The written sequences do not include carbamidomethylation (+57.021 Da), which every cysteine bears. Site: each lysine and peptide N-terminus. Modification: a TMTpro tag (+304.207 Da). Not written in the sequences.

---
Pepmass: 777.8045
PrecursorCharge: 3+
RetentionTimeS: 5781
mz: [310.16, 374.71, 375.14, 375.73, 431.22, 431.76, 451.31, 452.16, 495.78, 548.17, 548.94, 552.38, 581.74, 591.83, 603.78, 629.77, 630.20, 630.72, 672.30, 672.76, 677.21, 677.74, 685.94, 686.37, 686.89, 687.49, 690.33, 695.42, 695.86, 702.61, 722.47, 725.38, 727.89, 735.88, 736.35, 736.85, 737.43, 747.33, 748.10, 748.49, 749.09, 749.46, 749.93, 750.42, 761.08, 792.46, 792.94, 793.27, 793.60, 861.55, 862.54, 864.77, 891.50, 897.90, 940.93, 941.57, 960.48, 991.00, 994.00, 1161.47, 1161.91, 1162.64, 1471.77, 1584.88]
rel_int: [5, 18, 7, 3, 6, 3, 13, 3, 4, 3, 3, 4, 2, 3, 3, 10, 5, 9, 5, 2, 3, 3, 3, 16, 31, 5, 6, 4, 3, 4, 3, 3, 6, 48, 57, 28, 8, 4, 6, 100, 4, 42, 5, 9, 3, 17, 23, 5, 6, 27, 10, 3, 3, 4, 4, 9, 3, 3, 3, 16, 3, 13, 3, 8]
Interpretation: LGLICEGNPLVIPVTK - 99%
PTMs: only the fixed ones | Formula: C94[13C]14H185N21[15N]4O28S | Calculated mass: 2330.3893 Da | Precursor error: +1.0 ppm | Bonds covered: 6 of 15 | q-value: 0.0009 | Source protein: DUF124 domain-containing protein (KY5_2630, A0A291Q7X9) | Position in protein: 146-161 | Taxon: Streptomyces formicae
Peak identities: y4 at 748.49 | b11^2 or y11^2 at 735.88 | y5 or b5 at 861.55 | b12^2 at 792.94 | y4^2 at 374.71 | b8 at 1161.47 | b10^2 at 686.37 | y1 at 451.31 | b9^2 at 629.77 | y2 at 552.38 | y6 at 960.48 | y1+i at 452.16

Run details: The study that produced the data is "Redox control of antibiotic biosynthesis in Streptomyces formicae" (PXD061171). Origin (species): Streptomyces formicae. Experimental condition: material: whole-cell biomass; medium: SFM agar; time: 5 days growth. Enzyme: trypsin. For these measurements the instrument was Orbitrap Eclipse and fragmentation was done by CID. Fragment masses are of low resolution, good to about 0.5 m/z.